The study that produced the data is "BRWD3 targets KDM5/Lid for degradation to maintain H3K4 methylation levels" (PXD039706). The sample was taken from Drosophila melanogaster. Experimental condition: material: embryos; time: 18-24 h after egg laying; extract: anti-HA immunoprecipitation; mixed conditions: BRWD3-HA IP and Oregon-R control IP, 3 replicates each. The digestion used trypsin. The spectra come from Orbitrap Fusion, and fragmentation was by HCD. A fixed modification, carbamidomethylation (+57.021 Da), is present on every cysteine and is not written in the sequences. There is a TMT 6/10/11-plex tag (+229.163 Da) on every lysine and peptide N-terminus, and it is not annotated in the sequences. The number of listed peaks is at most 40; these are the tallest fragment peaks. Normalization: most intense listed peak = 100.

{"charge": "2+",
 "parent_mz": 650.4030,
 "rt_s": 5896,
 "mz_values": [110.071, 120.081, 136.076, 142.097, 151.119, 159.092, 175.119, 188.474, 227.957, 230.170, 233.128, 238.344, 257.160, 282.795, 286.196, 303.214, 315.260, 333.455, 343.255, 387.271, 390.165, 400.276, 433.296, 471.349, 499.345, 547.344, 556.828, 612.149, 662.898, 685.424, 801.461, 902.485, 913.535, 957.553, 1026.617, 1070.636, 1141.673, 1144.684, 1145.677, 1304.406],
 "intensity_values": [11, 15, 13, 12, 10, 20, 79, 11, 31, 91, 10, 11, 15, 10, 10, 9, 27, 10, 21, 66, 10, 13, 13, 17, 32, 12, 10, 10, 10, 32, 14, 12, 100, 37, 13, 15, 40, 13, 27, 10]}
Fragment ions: 175.12 y1 +R, 387.27 y3 +LV, 801.46 y6 +WLD, 957.55 y8 +GV, 343.26 b1 +L, 400.28 b2 +G, 499.35 b3 +V, 685.42 b4 +W, 913.54 b6 +LD, 1026.62 b7 +L, 257.16 y2-17, 315.26 a1, 471.35 a3, 159.09 immonium W, 230.17 tag ion
Putative IDs:
1. LGVWLDLVR	99%
Chemical formula: C59[13C]4H103N14[15N]O14 | Precursor error: +0.1 ppm | Explained intensity: 62% | Bond coverage: 7 of 8 | Organism: Drosophila melanogaster | Order not shown by the fragments: L5-D6